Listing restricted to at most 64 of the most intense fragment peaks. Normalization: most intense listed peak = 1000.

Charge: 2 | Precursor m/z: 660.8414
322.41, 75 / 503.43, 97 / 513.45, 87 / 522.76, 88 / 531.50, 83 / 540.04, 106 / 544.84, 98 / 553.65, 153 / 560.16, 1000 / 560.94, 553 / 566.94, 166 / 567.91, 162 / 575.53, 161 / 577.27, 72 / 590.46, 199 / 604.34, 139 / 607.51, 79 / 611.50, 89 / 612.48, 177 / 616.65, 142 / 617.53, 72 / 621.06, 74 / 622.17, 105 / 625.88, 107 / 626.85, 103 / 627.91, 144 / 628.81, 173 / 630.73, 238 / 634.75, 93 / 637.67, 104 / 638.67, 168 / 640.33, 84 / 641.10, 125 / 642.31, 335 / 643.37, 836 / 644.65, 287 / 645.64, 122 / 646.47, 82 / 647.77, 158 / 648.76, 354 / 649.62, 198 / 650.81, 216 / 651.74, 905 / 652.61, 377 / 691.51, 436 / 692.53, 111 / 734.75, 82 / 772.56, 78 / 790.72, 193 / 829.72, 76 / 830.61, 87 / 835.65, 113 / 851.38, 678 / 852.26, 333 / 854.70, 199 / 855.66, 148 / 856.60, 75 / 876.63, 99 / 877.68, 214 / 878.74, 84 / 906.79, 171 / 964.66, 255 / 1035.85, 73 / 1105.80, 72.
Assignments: 503.43 y4, 513.45 b6-H2O, 531.50 b6, 590.46 y5, 612.48 b7-H2O, 651.74 parent-H2O++, 691.51 y6, 692.53 y6 iso1, 772.56 y7-H2O, 790.72 y7, 877.68 y8, 878.74 y8 iso1, 964.66 y9, 1035.85 y10
Match: LTAASSVTSEAQR (confidence 0.99)
Bonds covered: 7 of 12; Neutral mass: 1319.668 Da

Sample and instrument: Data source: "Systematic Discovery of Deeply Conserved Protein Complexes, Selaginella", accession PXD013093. The sample comes from Selaginella moellendorffii. The sample: run type: fraction series; material: green tissue; extract: native protein extract, size exclusion chromatography; fraction: SEC fraction 20. Digestion protease: trypsin. The instrument was Orbitrap Fusion Lumos. Fragment tolerance: 0.5 m/z.